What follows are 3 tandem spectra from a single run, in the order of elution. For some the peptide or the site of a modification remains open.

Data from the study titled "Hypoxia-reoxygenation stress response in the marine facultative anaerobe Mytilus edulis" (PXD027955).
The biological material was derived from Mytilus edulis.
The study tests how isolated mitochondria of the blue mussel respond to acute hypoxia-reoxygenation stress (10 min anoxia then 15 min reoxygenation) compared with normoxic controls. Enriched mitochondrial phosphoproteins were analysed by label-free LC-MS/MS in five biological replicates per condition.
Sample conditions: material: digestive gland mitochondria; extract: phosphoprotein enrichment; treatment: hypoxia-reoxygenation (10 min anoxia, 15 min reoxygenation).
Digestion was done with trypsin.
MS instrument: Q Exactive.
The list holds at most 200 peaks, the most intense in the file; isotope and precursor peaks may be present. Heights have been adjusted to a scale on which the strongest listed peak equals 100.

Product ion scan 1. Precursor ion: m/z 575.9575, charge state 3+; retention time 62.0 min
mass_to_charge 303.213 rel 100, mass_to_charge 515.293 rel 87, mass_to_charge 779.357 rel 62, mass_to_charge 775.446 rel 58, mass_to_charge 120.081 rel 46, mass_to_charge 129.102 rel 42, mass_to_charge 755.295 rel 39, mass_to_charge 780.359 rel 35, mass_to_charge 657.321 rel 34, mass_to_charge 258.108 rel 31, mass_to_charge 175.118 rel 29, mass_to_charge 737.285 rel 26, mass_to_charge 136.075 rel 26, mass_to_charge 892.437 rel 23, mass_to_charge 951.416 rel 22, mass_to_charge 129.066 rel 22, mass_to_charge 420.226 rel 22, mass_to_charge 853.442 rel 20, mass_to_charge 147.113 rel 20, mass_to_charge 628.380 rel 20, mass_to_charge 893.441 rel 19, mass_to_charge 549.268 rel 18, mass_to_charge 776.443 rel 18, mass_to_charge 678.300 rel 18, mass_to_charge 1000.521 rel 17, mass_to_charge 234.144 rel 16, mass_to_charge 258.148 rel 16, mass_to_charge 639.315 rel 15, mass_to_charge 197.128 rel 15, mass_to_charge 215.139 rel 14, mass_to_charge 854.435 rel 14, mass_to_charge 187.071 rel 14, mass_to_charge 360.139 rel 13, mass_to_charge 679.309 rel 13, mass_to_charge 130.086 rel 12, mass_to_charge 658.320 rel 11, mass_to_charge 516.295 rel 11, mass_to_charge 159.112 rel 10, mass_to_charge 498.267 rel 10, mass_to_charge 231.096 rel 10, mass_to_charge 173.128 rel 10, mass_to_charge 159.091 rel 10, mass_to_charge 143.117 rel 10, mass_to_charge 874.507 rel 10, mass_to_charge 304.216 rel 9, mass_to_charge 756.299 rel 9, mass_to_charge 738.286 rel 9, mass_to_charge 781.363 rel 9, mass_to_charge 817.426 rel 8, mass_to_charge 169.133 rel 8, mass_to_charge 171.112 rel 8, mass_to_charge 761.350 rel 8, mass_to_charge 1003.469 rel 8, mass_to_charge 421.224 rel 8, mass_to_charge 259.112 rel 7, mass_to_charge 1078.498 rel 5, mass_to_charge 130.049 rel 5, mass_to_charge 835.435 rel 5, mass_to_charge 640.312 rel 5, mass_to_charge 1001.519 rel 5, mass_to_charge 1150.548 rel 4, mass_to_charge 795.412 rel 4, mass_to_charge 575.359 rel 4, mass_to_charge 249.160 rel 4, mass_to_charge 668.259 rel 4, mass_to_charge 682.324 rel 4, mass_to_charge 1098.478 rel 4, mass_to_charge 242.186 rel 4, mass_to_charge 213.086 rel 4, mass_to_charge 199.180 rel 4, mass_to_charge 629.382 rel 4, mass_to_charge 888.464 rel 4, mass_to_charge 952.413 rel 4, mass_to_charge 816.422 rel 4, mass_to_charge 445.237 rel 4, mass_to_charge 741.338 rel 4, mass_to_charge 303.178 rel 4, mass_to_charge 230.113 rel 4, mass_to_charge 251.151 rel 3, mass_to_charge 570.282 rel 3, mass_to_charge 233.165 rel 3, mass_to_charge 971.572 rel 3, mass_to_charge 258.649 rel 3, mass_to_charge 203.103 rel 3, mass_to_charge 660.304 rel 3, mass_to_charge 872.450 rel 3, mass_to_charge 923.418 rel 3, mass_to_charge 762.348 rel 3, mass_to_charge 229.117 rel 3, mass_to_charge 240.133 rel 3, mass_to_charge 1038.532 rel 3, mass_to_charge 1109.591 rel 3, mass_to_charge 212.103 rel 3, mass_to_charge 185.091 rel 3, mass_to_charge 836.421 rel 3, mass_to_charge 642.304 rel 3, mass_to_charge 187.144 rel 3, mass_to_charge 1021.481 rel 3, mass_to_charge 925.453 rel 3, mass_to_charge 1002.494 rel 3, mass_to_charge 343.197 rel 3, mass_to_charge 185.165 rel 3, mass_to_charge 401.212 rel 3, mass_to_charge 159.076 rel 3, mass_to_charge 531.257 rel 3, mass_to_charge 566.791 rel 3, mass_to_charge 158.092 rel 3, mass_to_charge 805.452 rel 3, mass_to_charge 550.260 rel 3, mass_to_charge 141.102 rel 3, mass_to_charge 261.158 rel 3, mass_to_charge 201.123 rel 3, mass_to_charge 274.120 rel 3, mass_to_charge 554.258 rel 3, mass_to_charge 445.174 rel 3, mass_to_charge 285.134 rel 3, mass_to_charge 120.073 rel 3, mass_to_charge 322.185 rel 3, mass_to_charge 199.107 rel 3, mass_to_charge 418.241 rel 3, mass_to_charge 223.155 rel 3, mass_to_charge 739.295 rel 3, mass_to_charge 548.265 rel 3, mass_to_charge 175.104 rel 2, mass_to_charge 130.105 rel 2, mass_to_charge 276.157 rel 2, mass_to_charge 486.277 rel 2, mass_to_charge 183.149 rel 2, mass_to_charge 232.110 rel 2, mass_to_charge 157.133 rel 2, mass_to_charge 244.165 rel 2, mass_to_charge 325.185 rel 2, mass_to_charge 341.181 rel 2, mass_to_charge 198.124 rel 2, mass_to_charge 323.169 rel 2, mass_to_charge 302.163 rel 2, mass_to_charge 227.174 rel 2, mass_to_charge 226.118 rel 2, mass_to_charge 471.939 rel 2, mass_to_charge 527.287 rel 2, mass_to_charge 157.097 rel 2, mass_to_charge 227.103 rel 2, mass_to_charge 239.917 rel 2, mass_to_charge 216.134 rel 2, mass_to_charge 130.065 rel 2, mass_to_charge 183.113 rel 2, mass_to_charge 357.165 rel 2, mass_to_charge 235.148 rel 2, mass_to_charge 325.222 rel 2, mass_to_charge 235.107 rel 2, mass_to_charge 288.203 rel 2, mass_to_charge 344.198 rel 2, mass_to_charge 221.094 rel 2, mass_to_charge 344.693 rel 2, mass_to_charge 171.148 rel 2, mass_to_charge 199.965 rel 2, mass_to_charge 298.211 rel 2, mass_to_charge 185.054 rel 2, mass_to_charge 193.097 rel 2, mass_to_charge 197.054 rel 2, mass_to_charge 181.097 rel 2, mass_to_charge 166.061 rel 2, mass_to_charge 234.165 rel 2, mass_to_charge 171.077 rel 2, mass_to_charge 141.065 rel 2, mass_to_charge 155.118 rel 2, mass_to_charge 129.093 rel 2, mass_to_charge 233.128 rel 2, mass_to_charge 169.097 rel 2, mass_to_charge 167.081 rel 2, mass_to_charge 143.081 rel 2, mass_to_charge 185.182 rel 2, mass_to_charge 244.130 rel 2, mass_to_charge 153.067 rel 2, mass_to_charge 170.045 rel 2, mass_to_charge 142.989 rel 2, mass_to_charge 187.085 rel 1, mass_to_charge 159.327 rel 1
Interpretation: KIS[Phospho]SGDSPVFIPDKR, probability 65% / KISS[Phospho]GDSPVFIPDKR, probability 30%
Fragment annotation, taking the likeliest candidate: 120.081 F immonium, 157.097 int SP-CO, 158.092 y1-NH3, 167.081 int SP-H2O, 169.133 int PV-CO, 175.118 y1, 185.091 int SP, 197.128 int PV, 213.086 int PD, 216.134 int DK-CO, 233.165 int FI-CO, 242.186 b2, 244.130 int DK, 258.148 y4^2, 258.649 y4^2 M+1, 261.158 int FI, 303.213 y2, 304.216 y2 M+1, 341.181 int PDK, 344.198 int PVF, 401.212 y3-NH3, 418.241 y3, 486.277 y8^2, 498.267 y4-NH3, 515.293 y4, 516.295 y4 M+1, 570.282 precursor-NH3^3, 628.380 y5, 629.382 y5 M+1, 657.321 b7-H3PO4, 658.320 b7-H3PO4 M+1, 668.259 b6, 737.285 b7-H2O, 738.286 b7-H2O M+1, 739.295 b7-H2O M+2, 755.295 b7, 756.299 b7 M+1, 775.446 y6, 776.443 y6 M+1, 853.442 b9-H3PO4, 874.507 y7, 923.418 a9, 951.416 b9, 952.413 b9 M+1, 971.572 y8, 1000.521 b10-H3PO4, 1001.519 b10-H3PO4 M+1, 1098.478 b10

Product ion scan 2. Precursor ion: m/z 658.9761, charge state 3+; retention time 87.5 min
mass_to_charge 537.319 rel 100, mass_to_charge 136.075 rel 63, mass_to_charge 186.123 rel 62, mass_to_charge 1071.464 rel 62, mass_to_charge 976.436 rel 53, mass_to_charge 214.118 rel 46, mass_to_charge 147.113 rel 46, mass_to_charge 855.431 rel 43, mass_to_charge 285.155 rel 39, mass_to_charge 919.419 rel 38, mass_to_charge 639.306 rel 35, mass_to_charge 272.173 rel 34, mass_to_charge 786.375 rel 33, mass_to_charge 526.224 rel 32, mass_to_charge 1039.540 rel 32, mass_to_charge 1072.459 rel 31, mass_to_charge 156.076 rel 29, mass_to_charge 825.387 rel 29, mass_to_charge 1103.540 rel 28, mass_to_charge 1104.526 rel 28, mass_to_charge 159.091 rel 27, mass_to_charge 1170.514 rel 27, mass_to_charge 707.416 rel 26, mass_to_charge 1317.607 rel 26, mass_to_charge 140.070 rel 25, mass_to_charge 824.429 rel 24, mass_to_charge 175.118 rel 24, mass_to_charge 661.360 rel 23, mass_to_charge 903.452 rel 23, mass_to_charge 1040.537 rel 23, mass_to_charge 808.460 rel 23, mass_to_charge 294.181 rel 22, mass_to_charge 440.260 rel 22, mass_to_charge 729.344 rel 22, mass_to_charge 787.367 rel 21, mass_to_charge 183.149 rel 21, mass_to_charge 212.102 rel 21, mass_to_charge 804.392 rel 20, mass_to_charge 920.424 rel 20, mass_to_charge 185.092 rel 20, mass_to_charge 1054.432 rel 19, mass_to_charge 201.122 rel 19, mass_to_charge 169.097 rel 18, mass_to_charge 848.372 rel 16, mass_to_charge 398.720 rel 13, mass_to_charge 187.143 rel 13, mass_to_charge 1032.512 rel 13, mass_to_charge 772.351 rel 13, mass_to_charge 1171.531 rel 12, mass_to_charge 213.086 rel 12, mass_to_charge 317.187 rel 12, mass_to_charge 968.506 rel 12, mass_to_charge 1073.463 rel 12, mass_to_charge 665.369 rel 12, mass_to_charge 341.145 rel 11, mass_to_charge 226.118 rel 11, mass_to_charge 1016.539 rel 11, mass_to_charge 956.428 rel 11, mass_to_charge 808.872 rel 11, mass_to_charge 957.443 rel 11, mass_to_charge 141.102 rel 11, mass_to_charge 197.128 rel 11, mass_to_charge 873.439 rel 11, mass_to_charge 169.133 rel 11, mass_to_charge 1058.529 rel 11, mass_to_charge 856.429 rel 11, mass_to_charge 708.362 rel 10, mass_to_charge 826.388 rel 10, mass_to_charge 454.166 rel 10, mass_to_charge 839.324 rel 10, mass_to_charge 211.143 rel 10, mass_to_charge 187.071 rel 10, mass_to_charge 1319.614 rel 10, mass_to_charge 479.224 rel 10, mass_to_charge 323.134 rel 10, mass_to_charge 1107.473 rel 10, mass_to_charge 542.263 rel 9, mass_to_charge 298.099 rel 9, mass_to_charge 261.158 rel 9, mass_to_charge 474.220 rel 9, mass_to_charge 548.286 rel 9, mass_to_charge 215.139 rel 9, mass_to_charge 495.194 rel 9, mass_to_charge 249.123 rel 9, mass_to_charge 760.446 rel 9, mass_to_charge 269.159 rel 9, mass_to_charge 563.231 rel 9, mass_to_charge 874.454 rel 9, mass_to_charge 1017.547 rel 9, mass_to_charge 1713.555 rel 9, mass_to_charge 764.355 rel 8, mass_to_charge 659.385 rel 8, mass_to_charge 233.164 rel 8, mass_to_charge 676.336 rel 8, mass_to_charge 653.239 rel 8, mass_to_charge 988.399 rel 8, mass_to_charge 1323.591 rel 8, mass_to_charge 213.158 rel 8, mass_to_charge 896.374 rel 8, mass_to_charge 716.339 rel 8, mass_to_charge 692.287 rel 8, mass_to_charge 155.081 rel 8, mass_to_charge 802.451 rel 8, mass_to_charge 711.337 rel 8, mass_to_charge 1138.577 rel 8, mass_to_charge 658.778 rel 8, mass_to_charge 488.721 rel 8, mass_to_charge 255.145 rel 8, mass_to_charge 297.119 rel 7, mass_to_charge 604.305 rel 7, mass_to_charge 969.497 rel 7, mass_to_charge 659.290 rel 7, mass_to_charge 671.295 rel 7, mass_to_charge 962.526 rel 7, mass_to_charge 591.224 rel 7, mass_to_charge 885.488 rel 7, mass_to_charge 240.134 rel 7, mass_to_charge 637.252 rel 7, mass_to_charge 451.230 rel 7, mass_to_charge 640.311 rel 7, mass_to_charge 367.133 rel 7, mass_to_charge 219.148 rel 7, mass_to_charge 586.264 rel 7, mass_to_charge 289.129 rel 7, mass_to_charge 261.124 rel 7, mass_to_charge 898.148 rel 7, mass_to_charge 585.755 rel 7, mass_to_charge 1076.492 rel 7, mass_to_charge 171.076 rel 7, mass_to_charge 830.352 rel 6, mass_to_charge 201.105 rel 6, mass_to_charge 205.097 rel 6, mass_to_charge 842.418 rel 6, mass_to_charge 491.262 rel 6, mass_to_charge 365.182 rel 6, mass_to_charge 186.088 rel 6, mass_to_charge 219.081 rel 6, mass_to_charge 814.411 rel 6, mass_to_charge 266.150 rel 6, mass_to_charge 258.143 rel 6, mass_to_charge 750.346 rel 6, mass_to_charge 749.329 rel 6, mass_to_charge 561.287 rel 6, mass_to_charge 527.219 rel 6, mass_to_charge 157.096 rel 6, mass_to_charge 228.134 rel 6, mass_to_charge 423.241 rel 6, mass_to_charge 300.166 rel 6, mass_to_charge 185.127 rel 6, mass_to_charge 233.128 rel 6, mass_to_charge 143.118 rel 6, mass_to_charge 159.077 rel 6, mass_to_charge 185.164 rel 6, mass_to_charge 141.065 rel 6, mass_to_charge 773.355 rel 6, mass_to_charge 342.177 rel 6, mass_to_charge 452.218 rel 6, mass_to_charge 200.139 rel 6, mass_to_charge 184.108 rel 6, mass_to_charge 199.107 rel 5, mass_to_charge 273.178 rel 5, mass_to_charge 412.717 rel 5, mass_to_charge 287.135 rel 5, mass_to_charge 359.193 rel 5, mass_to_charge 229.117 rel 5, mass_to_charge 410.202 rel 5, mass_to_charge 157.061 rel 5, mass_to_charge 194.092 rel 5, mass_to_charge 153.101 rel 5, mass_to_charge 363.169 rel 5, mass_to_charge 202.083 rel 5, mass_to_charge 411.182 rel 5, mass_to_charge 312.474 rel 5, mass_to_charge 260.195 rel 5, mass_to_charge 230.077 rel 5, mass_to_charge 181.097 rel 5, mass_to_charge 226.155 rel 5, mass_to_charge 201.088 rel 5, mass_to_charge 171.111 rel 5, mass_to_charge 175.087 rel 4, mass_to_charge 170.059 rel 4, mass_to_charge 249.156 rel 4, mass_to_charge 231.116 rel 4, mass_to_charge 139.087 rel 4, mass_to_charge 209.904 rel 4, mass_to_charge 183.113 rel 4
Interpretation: QTQGEIFVDMC[Carbamidomethyl]KDQFK as its M+1 isotope, probability 99%
Modified residues: carbamidomethylation on C11
Order not fixed by the main ion series: Q1-Q3, G4-I6, K12-Q14
Fragment annotation: 147.113 y1, 212.102 b2-H2O, 213.086 b2-NH3, 287.135 int TQG, 294.181 y2, 341.145 b3-NH3, 526.224 b5-H2O, 527.219 b5-NH3, 585.755 y9^2, 639.306 b6-H2O, 640.311 b6-H2O M+1, 665.369 y5, 786.375 b7-H2O, 787.367 b7-NH3, 804.392 b7, 808.872 y13^2, 825.387 y6, 826.388 y6 M+1, 903.452 b8, 956.428 y7, 1054.432 y8-NH3, 1071.464 y8, 1072.459 y8 M+1, 1073.463 y8 M+2, 1170.514 y9, 1317.607 y10

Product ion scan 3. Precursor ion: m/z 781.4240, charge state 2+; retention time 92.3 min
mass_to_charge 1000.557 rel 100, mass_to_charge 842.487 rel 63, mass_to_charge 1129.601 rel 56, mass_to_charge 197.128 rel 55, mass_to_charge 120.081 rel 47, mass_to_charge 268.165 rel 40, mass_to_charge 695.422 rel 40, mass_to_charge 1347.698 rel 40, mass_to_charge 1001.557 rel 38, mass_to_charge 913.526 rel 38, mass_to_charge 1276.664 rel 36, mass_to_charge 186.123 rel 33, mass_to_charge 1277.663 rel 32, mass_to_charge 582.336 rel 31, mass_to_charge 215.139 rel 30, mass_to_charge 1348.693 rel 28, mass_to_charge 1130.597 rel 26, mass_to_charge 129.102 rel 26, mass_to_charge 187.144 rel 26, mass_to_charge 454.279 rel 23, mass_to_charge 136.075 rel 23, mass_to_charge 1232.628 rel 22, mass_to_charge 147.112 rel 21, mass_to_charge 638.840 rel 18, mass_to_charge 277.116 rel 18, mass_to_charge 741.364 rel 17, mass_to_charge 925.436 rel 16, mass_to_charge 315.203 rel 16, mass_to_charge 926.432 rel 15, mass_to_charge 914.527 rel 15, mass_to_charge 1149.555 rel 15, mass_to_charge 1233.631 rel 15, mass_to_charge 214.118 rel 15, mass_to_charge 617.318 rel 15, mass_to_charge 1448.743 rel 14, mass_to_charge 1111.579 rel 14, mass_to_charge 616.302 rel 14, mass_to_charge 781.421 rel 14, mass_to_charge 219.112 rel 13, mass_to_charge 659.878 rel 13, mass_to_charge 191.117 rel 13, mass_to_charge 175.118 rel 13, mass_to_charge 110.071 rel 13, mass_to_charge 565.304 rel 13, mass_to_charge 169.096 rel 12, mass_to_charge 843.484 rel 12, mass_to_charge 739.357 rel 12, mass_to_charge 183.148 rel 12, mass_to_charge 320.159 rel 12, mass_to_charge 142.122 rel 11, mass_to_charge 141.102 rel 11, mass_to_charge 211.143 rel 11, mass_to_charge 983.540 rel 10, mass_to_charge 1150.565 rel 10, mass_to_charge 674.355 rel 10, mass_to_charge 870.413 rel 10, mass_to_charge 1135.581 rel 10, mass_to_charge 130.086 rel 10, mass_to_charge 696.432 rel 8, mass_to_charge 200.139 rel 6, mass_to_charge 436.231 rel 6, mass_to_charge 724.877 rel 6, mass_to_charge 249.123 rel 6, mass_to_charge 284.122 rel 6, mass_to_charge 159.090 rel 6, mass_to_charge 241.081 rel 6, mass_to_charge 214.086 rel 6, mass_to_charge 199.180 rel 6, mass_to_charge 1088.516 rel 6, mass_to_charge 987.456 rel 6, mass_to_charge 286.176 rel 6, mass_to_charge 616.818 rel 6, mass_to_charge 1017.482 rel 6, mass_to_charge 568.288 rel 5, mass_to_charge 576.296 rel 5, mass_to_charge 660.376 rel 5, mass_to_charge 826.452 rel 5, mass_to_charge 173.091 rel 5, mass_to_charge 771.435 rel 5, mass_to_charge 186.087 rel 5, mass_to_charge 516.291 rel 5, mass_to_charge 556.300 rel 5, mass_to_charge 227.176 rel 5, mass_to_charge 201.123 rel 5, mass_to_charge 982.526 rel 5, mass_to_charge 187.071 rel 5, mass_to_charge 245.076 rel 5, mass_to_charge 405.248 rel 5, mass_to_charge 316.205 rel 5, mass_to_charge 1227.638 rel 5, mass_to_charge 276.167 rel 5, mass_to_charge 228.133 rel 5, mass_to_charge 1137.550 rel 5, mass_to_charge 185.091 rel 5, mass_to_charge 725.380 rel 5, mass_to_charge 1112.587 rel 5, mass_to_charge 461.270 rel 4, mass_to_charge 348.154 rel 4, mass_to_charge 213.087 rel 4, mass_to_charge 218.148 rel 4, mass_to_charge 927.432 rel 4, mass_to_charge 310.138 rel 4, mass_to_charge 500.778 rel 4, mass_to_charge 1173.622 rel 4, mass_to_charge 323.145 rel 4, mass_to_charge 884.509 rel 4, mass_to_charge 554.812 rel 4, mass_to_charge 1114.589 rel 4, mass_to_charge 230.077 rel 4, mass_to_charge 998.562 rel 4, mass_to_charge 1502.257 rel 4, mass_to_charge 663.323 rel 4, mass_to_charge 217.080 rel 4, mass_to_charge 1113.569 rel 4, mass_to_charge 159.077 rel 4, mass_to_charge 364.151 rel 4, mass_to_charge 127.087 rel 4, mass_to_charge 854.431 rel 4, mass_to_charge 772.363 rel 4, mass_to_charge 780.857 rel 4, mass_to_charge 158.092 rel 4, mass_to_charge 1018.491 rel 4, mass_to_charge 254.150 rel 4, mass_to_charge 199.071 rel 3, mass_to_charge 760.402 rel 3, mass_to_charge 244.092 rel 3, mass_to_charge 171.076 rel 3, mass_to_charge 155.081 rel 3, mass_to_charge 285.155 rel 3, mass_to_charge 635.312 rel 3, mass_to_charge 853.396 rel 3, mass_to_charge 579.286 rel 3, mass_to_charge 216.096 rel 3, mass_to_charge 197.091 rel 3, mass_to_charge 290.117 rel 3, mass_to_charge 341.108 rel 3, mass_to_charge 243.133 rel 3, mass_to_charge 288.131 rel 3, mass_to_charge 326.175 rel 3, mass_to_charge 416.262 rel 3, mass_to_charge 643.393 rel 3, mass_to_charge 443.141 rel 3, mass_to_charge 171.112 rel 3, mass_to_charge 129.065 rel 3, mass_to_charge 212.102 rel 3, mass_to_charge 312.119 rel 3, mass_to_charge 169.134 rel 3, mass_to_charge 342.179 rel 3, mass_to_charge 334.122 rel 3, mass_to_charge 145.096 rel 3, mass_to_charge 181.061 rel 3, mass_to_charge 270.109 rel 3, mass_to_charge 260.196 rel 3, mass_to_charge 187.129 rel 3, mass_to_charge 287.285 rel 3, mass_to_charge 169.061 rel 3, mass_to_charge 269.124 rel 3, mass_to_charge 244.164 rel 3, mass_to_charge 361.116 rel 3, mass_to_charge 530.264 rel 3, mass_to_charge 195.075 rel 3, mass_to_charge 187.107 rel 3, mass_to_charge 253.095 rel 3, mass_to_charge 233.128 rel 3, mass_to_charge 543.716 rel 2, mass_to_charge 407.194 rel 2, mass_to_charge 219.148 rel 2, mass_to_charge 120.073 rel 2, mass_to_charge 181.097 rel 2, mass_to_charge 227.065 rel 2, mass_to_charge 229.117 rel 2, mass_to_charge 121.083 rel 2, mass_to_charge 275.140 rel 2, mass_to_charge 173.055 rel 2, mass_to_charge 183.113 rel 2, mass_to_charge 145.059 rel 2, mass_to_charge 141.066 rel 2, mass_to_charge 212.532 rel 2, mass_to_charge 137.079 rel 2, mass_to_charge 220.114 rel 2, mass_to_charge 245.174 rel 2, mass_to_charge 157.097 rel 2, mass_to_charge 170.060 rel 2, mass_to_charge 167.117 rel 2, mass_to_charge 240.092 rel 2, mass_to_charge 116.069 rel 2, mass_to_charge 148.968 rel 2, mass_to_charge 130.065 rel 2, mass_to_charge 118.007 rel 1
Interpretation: ITAFESAFLQH[Carbamidomethyl]IK, probability 75%
Fragment annotation: 110.071 H immonium, 120.081 F immonium, 121.083 F immonium M+1, 129.102 y1-H2O, 130.086 y1-NH3, 141.066 int SA-H2O, 145.096 int TA-CO, 147.112 y1, 155.081 int TA-H2O, 159.077 int SA, 173.091 int TA, 187.144 a2, 191.117 int AF-CO, 197.128 b2-H2O, 199.071 int ES-H2O, 215.139 b2, 217.080 int ES, 219.112 int AF, 220.114 int AF M+1, 249.123 int FE-CO, 260.196 y2, 268.165 b3-H2O, 277.116 int FE, 286.176 b3, 320.159 int TAF, 323.145 int QH[Carbamidomethyl], 348.154 int AFE, 364.151 int FES, 436.231 int LQH[Carbamidomethyl], 454.279 y3, 500.778 y8^2, 556.300 y9-H2O^2, 565.304 y9^2, 582.336 y4, 638.840 y10^2, 674.355 y11^2, 695.422 y5, 724.877 y12^2, 725.380 y12^2 M+1, 781.421 precursor^2, 842.487 y6, 843.484 y6 M+1, 913.526 y7, 914.527 y7 M+1, 983.540 y8-NH3, 1000.557 y8, 1001.557 y8 M+1, 1111.579 y9-H2O, 1112.587 y9-H2O M+1, 1129.601 y9, 1130.597 y9 M+1, 1276.664 y10, 1277.663 y10 M+1, 1347.698 y11, 1348.693 y11 M+1, 1448.743 y12